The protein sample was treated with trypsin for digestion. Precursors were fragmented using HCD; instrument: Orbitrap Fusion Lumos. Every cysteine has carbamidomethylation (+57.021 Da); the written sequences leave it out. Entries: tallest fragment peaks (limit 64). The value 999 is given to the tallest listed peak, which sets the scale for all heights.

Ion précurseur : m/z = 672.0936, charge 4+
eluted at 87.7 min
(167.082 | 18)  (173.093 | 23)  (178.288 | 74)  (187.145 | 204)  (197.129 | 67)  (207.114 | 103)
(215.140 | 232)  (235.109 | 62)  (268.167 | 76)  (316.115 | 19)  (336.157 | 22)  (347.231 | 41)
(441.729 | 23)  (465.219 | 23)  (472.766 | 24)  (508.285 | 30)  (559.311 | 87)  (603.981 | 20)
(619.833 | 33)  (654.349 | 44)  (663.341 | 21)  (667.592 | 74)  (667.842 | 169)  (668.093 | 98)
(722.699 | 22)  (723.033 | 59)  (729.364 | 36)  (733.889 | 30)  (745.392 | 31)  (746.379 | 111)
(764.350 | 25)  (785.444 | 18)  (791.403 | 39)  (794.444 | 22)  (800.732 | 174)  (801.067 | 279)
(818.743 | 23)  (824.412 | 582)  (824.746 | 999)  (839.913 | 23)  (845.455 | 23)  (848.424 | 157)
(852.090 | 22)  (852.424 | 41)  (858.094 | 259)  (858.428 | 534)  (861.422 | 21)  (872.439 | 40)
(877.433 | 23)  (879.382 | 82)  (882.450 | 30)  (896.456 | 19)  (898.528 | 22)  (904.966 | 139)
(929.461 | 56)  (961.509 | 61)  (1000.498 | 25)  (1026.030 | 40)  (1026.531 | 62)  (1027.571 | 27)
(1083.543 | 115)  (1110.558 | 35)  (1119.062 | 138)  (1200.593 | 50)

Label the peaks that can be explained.
* 347.231 = y3
* 559.311 = y5
* 745.392 = y6
* 882.450 = y7
* 441.729 = y7^2+
* 1110.558 = y9
* 619.833 = y10^2+
* 733.889 = y12^2+
* 791.403 = y13^2+
* 848.424 = y14^2+
* 904.966 = y15^2+
* 961.509 = y16^2+
* 1026.030 = y17^2+
* 1083.543 = y18^2+
* 722.699 = y18^3+
* 1119.062 = y19^2+
* 746.379 = y19^3+
* 1200.593 = y20^2+
* 800.732 = y20^3+
* 824.412 = y21^3+
* 858.094 = y22^3+
* 215.140 = b2
* 764.350 = b7
* 877.433 = b8
* 839.913 = y14-NH3^2+
* 896.456 = y15-NH3^2+
* 197.129 = b2-H2O
* 268.167 = b3-H2O
* 187.145 = a2
* 667.592 = parent-H2O^4+
* 667.842 = parent-NH3^4+
* 173.093 = int(TA)
* 207.114 = int(AY-CO)
* 235.109 = int(AY)
* 316.115 = int(ADE)
* 336.157 = int(TAY)
* 668.093 = parent-NH3^4+ M+1
* 801.067 = y20^3+ M+1
* 824.746 = y21^3+ M+1
* 858.428 = y22^3+ M+1
* 1026.531 = y17^2+ M+1

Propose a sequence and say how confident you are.
  ITAYADELLNDLDKLDHWPDTVK	99%

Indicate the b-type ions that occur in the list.
b2, b7 and b8.

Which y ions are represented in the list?
y3, y5, y6, y7, y9, y10, y12, y13, y14, y15, y16, y17, y18, y19, y20, y21 and y22.

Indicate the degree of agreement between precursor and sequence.
Referenced to the computed m/z of 672.0906, the error is +4.4 ppm.

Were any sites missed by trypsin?
Missed sites: 1, after K14.